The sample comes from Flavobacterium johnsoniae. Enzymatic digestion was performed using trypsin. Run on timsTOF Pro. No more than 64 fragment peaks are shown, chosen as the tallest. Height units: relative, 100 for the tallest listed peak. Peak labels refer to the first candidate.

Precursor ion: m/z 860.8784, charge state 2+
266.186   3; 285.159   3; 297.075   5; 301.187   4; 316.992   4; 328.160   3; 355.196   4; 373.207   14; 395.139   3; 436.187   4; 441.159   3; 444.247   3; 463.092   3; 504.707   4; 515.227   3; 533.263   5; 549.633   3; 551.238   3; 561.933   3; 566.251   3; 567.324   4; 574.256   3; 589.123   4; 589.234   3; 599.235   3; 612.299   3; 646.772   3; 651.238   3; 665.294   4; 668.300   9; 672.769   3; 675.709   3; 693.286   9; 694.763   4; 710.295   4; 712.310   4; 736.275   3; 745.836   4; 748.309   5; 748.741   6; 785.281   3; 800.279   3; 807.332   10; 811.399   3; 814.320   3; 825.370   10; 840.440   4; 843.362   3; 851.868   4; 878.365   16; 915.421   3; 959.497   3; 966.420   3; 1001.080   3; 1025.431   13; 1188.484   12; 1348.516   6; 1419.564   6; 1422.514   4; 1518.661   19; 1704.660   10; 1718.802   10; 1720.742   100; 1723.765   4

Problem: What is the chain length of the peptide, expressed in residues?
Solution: 14 residues.

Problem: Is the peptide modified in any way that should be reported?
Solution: Yes, the peptide bears carbamidomethylation on C5 and carbamidomethylation on C12.

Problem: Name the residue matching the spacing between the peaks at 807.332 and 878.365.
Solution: The step is 71.033; alanine (A) has residue mass 71.037 and matches it.

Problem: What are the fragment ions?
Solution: y12 (1518.661), y7 (878.365), b4 (373.207), y8 (1025.431), y9 (1188.484), b7-H2O (825.370), y6 (807.332), y5 (693.286), y11 (1419.564), y10 (1348.516), y3 (436.187), b4-H2O (355.196), p-H2O(2+) (851.868), y11(2+) (710.295), y8-NH3(2+) (504.707), b5-H2O (515.227), b7 (843.362), internal-AC(+57.02)Y (395.139)

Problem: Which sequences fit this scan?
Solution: TTVAC(+57.02)YFANEQC(+57.02)EK 0.90

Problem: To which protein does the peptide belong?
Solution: non-specific serine/threonine protein kinase (SAMN05444388_11859, A0A1M5VMB7), residues 288 to 301.

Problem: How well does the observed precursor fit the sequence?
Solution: Calc. m/z 860.8689, error +11.0 ppm.

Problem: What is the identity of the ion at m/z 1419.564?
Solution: Peak m/z 1419.564 -> y11: the last 11 residues (ACYFANEQCEK), charge 1+.